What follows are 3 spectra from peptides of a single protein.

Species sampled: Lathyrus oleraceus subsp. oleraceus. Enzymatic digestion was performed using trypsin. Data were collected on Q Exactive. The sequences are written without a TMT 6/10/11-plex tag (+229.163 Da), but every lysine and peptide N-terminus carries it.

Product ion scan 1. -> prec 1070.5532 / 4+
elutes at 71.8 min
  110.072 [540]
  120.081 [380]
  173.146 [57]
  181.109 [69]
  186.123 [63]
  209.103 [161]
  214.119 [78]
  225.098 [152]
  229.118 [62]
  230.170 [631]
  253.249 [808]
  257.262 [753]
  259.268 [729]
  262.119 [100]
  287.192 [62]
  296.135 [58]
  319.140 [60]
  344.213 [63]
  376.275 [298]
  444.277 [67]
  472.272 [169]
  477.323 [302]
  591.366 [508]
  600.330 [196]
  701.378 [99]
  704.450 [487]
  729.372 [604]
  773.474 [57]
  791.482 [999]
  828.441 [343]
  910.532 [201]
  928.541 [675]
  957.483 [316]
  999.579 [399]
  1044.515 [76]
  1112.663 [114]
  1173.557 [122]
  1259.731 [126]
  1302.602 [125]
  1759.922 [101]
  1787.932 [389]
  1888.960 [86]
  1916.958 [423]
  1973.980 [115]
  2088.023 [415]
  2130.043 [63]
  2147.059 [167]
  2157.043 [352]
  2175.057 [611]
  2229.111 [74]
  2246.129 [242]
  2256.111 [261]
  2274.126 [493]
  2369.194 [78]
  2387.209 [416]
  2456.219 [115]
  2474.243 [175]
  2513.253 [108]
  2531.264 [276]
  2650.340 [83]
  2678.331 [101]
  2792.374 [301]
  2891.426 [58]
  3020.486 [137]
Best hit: GGQQEVESEEQKEGNSVLSGFNVEFLAHSLNTK
Posterior probability: 0.90
Annotated peaks: imm. H 110.072, imm. F 120.081, internal AH-CO 181.109, internal NV-CO 186.123, internal AH 209.103, internal NV 214.119, internal HS 225.098, internal EV 229.118, cleaved tag 230.170, internal FN 262.119, b(1) 287.192, internal AHS 296.135, internal GFN 319.140, b(2) 344.213, y(1) 376.275, a(3) 444.277, b(3) 472.272, y(2) 477.323, y(3) 591.366, b(4) 600.330, a(5) 701.378, y(4) 704.450, b(5) 729.372, y(5)-H2O 773.474, y(5) 791.482, b(6) 828.441, y(6)-H2O 910.532, y(6) 928.541, b(7) 957.483, y(7) 999.579, b(8) 1044.515, y(8) 1112.663, b(9) 1173.557, y(9) 1259.731, b(10) 1302.602, a(12) 1759.922, b(12) 1787.932, a(13) 1888.960, b(13) 1916.958, b(14) 1973.980, b(15) 2088.023, a(16) 2147.059, b(16)-H2O 2157.043, b(16) 2175.057, a(17) 2246.129, b(17)-H2O 2256.111, b(17) 2274.126, b(18)-H2O 2369.194, b(18) 2387.209, b(19)-H2O 2456.219, b(19) 2474.243, b(20)-H2O 2513.253, b(20) 2531.264, a(21) 2650.340, b(21) 2678.331, b(22) 2792.374, b(23) 2891.426, b(24) 3020.486

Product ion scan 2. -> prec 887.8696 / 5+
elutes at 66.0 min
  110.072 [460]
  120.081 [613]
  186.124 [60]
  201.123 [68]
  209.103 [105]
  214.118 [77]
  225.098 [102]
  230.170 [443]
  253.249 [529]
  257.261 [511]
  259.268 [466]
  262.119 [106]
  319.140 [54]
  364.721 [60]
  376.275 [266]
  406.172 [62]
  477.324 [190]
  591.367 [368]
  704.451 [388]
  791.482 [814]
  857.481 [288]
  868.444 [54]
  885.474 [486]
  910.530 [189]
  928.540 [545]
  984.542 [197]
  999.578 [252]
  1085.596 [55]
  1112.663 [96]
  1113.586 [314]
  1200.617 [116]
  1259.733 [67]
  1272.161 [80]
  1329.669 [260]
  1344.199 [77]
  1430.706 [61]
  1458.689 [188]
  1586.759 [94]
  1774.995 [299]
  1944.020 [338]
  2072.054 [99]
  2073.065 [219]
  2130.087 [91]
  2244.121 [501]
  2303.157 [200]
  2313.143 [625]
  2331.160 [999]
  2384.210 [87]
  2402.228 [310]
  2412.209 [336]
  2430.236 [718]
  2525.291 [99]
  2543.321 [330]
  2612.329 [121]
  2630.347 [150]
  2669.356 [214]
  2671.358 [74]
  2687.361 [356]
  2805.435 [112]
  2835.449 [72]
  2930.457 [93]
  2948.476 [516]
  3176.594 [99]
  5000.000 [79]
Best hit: RGGQQEVESEEQKEGNSVLSGFNVEFLAHSLNTK
Posterior probability: 0.99
Annotated peaks: imm. H 110.072, imm. F 120.081, internal NV-CO 186.124, internal LS 201.123, internal AH 209.103, internal NV 214.118, internal HS 225.098, cleaved tag 230.170, internal FN 262.119, internal GFN 319.140, y(1) 376.275, internal SGFN 406.172, y(2) 477.324, y(3) 591.367, y(4) 704.451, y(5) 791.482, a(6) 857.481, b(6)-NH3 868.444, b(6) 885.474, y(6)-H2O 910.530, y(6) 928.540, b(7) 984.542, y(7) 999.578, a(8) 1085.596, y(8) 1112.663, b(8) 1113.586, b(9) 1200.617, y(9) 1259.733, b(19)++ 1272.161, b(10) 1329.669, b(12) 1586.759, b(13) 1944.020, b(14) 2073.065, b(15) 2130.087, b(16) 2244.121, a(17) 2303.157, b(17)-H2O 2313.143, b(17) 2331.160, a(18) 2402.228, b(18)-H2O 2412.209, b(18) 2430.236, b(19)-H2O 2525.291, b(19) 2543.321, b(20)-H2O 2612.329, b(20) 2630.347, b(21)-H2O 2669.356, b(21) 2687.361, b(23)-H2O 2930.457, b(23) 2948.476, b(25) 3176.594

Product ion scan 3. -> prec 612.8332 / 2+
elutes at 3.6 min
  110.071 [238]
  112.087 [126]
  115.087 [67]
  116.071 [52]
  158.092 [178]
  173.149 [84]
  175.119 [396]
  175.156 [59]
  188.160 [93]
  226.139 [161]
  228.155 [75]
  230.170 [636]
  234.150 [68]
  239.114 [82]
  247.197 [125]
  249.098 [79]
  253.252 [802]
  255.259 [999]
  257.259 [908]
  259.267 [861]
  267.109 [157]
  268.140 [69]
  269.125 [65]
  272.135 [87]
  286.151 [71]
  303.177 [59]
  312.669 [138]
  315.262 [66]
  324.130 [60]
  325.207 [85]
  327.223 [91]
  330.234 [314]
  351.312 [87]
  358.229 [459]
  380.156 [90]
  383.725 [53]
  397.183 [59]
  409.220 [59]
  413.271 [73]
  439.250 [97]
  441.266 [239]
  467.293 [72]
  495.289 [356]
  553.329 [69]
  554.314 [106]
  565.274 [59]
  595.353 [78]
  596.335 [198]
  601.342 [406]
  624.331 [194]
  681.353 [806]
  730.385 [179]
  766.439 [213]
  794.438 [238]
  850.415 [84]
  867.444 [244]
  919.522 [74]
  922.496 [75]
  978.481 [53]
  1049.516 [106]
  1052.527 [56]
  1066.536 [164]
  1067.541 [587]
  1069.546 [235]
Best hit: QHEGLQQR
Posterior probability: 0.90
Annotated peaks: imm. H 110.071, imm. R-NH3 112.087, y(1)-NH3 158.092, y(1) 175.119, cleaved tag 230.170, y(2)-NH3 286.151, y(2) 303.177, internal HEG 324.130, a(1) 330.234, b(1) 358.229, a(2) 467.293, b(2) 495.289, a(3) 596.335, y(5) 601.342, b(3) 624.331, b(4) 681.353, y(6) 730.385, a(5) 766.439, b(5) 794.438, y(7)-NH3 850.415, y(7) 867.444, b(6) 922.496

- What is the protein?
  Cupin type-1 domain-containing protein (KIW84_061704, A0A9D4W4Y0, Pisum sativum).

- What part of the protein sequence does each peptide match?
  QHEGLQQR (204-211), RGGQQEVESEEQKEGNSVLSGFNVEFLAHSLNTK (219-252), GGQQEVESEEQKEGNSVLSGFNVEFLAHSLNTK (220-252).

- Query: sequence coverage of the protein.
  They account for 42 of the protein's 572 residues (7%).